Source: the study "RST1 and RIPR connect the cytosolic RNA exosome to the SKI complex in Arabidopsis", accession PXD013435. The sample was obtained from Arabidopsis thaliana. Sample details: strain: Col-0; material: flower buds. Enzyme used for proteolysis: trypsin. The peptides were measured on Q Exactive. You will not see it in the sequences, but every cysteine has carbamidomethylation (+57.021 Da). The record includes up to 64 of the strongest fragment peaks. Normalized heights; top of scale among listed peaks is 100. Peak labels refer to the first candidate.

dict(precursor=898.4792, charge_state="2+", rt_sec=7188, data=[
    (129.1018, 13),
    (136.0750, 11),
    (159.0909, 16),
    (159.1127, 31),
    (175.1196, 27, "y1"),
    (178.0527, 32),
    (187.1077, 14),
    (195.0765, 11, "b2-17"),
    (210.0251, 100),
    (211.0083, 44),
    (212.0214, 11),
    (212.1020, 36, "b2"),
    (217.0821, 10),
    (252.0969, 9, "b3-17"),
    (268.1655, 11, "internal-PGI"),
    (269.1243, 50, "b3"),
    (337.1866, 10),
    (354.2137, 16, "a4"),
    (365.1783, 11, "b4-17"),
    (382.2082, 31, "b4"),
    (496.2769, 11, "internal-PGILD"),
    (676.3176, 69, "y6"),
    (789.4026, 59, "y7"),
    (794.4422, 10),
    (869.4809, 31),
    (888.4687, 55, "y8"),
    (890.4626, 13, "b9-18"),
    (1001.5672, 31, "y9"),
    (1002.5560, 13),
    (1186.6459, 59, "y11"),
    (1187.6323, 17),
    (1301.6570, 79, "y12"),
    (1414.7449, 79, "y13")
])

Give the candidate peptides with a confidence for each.
* NPGILDGQLVIGNCVAR	near certain, 99%

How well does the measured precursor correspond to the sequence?
Against the calculated m/z of 898.4778, the error is +1.6 ppm.

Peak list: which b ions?
b2, b3 and b4.